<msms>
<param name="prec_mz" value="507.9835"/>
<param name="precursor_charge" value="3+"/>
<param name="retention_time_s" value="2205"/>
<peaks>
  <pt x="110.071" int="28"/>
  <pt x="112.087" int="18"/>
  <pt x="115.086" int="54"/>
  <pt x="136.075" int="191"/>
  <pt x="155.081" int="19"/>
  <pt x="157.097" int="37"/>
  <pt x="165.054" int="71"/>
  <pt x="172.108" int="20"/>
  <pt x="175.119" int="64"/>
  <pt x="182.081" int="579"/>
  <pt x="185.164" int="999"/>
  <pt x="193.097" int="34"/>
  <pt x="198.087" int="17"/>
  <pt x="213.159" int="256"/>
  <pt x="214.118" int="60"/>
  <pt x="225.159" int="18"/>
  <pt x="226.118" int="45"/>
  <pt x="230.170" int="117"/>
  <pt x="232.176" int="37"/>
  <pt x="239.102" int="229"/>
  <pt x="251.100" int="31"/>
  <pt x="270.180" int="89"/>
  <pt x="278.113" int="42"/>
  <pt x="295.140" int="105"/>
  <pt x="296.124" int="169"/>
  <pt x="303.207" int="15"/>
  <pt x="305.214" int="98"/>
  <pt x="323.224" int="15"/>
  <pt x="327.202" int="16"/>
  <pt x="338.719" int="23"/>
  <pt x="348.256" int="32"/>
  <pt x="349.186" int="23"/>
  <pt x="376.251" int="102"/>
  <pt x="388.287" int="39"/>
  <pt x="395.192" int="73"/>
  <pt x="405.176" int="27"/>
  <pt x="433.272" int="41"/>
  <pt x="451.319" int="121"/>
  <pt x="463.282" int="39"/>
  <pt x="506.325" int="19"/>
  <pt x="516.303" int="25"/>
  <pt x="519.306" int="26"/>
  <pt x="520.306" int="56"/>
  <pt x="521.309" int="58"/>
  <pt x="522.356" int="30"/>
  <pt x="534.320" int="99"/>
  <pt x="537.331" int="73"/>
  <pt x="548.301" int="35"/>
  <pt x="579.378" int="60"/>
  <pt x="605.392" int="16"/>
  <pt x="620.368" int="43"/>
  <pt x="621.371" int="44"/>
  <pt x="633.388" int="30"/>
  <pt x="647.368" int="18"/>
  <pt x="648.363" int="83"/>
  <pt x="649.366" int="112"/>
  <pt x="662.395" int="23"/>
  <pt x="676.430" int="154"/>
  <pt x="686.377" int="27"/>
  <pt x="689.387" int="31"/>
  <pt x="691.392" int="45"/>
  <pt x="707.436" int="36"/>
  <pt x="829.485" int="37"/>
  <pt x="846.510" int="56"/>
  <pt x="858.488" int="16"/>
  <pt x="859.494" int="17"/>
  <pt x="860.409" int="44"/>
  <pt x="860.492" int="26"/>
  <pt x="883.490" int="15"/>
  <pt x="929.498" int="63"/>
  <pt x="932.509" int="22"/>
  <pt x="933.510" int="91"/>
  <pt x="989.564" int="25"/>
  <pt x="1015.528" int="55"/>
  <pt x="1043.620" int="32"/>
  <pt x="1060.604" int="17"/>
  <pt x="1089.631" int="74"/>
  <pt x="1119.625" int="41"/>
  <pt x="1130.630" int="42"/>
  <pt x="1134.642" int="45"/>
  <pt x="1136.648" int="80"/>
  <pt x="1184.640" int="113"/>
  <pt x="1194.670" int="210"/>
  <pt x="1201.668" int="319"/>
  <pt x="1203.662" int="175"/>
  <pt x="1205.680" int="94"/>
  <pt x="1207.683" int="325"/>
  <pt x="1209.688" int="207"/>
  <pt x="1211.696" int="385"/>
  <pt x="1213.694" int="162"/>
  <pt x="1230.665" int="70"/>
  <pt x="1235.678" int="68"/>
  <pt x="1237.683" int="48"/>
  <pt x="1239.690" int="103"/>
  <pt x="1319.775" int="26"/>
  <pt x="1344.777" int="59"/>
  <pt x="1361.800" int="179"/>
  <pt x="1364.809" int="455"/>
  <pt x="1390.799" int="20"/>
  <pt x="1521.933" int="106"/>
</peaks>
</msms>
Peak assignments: 451.319 -> y1, 522.356 -> y2, 579.378 -> y3, 676.430 -> y4, 338.719 -> y4 2+, 376.251 -> b1, 433.272 -> b2, 534.320 -> b3, 633.388 -> b4, 846.510 -> b6, 829.485 -> b6-NH3, 463.282 -> b7-H2O 2+, 348.256 -> a1, 506.325 -> a3, 605.392 -> a4, 1521.933 -> prec, 112.087 -> immonium R-NH3, 305.214 -> tag ion
Proposed peptides:
#1 (+304.21)-AGTVGRPGAK(+304.21) (high, 90%)
PTMs: a TMTpro tag on the N-terminus and a TMTpro tag on K10
Molecular formula: C54[13C]14H118N16[15N]4O18
Precursor error: +0.2 ppm
From protein: Prolyl 3-hydroxylase 3 (P3h3, Q8CG70)
Location: 520-529
Species: Mus musculus
Measured neutral mass: 1520.929 Da
Order taken from the database: G5-R6

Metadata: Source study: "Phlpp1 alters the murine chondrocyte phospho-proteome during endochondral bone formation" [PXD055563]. Source organism: Mus musculus. Recorded for this sample: material: chondrocytes; extract: total protein (unenriched); fraction: 11. The enzyme used for digestion was trypsin. For these measurements the instrument was Orbitrap Fusion Lumos.